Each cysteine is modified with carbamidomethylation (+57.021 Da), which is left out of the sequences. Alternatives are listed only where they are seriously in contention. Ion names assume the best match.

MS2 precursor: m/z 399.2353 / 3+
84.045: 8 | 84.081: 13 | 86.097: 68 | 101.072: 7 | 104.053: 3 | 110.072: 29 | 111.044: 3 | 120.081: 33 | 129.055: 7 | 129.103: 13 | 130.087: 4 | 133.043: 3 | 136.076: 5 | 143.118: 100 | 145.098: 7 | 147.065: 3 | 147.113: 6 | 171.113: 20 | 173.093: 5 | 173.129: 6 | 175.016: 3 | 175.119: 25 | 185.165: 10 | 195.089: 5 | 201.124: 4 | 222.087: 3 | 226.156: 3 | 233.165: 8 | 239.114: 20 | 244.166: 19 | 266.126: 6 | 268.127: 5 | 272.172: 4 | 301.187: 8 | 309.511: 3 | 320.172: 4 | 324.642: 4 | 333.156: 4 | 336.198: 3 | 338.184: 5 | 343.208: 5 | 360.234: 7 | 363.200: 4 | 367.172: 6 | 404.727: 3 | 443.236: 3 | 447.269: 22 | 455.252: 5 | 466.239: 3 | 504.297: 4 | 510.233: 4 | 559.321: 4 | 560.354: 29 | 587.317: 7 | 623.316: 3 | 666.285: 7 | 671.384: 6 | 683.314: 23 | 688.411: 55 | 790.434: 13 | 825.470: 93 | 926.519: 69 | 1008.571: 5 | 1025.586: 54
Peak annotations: y1 +R = 175.12, y3 +GK = 360.23, y4 +S = 447.27, y5 +L = 560.35, y6 +Q = 688.41, y7 +H = 825.47, y8 +T = 926.52, y8+++ = 309.51, y9 +V = 1025.59, b2 +GL = 171.11, y3-NH3 = 343.21, y6-NH3 = 671.38, y6-NH3++ = 336.20, y7-NH3++ = 404.73, y8-NH3++ = 455.25, y9-H2O++ = 504.30, a2 = 143.12, internal VT-CO = 173.13, internal VT = 201.12, internal TH = 239.11, internal HQ = 266.13, internal VTH-H2O = 320.17, internal VTH = 338.18, internal THQ = 367.17, internal VTHQ = 466.24, Q-NH3 immonium = 84.05, K-NH3 immonium = 84.08, L/I immonium = 86.10, Q immonium = 101.07, H immonium = 110.07
Likeliest peptide: GLVTHQLSGKR
Match confidence: 0.99
Modified residues: none; Mass error: +0.6 ppm; Species: Enterobacter cloacae; Residues whose order the peaks leave open: G1-L2, G9-K10

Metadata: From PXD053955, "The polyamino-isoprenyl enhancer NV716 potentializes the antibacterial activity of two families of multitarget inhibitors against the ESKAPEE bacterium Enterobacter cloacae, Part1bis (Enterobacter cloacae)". organism=Enterobacter cloacae. Protease: trypsin. The experiment used Q Exactive Plus as its mass spectrometer. Note that fragments of known charge are reported as if singly charged.